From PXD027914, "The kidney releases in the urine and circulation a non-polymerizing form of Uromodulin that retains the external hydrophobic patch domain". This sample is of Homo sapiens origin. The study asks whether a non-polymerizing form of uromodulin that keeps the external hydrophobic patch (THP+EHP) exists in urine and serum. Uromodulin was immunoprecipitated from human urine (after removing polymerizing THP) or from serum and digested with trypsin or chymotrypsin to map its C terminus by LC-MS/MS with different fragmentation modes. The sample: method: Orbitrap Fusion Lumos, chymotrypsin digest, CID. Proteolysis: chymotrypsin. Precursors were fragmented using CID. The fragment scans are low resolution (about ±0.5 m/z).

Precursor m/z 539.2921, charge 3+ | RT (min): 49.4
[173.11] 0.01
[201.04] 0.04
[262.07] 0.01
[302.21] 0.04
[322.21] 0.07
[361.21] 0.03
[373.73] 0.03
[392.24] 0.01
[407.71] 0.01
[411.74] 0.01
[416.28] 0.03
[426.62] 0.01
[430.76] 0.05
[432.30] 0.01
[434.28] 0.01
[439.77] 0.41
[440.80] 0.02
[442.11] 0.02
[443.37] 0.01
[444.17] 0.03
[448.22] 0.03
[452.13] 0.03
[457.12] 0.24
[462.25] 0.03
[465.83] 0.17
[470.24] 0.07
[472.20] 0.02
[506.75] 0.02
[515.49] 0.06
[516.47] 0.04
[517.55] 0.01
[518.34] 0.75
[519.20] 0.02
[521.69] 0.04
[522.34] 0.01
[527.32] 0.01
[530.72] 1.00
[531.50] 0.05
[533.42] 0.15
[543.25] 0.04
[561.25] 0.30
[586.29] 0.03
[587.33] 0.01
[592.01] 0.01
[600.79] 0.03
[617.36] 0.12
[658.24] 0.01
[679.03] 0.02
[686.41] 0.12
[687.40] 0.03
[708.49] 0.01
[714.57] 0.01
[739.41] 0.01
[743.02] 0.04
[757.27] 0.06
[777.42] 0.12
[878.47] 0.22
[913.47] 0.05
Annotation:
ion	m/z
y(9)-H2O(2+) or y(9)-NH3(2+)	457.12
y(9)(2+)	465.83
prec-H2O(3+)	533.42
b(6)	686.41
y(9)-NH3	913.47
b(14)(2+)	743.02
b(2)	201.04
y(6)	586.29
b(6) 13C	687.40
y(4)	416.28
y(7)(2+)	373.73
b(11)(2+)	600.79
b(12)(2+)	679.03
y(6) 13C	587.33
Top candidate: TVRDTLPSC[Carbamidomethyl]AVRAGL (0.99)
Modifications: carbamidomethylation on C9; Formula: C67H118N22O22S; Error: +2.0 ppm; Intensity explained: 21%; Bonds covered: 7 of 14; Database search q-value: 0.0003; Protein match: N-acetylmuramoyl-L-alanine amidase (PGLYRP2, Q96PD5); Species: Homo sapiens; Measured neutral mass: 1614.854 Da; Peptide ends: one end was not made by the enzyme